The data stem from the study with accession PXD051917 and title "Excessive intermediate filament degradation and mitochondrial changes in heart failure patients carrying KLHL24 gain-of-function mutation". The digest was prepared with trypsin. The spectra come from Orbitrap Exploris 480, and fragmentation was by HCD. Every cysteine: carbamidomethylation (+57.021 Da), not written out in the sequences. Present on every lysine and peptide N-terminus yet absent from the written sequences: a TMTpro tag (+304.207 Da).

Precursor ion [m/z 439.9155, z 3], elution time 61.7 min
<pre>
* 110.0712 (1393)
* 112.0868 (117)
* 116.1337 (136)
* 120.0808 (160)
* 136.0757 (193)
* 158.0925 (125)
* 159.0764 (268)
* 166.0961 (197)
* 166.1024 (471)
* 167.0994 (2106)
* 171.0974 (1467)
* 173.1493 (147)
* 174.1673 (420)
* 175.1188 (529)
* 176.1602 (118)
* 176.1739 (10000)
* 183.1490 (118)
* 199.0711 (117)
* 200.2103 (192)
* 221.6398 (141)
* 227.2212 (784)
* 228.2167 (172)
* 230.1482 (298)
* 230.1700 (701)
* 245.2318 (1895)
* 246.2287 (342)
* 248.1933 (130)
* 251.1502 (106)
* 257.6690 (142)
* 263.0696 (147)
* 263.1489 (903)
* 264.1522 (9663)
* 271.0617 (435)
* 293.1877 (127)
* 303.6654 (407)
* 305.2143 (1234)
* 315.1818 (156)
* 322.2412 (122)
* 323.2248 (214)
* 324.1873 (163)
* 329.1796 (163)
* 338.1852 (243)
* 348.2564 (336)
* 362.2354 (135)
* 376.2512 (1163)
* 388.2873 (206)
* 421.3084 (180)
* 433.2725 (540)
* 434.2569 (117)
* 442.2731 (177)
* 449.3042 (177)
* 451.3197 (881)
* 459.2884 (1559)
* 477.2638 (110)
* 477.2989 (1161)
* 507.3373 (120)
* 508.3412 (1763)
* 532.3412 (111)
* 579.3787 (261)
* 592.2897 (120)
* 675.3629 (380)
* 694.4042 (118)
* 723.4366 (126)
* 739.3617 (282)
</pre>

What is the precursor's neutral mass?
(m/z − 1.00728) × 3 = 1316.725 Da.

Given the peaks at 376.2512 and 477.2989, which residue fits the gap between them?
The interval measures 101.0477 and matches threonine (T), residue mass 101.0477.

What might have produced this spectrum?
ATM[+15.9949]DAGK
Posterior probability: 0.99

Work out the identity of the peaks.
305.2143 (whole tag) | 348.2564 (a1) | 376.2512 (b1) | 449.3042 (a2) | 451.3197 (y1) | 459.2884 (b2-H2O) | 477.2989 (b2) | 508.3412 (y2) | 579.3787 (y3) | 675.3629 (b4-CH4SO) | 694.4042 (y4) | 739.3617 (b4)

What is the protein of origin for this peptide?
Adenylate kinase 2, mitochondrial (AK2, P54819), residues 66 to 72.

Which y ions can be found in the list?
y1, y2, y3 and y4.

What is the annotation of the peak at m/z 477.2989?
Ion b2 is the peak at m/z 477.2989: the first 2 residues (AT), charge 1+.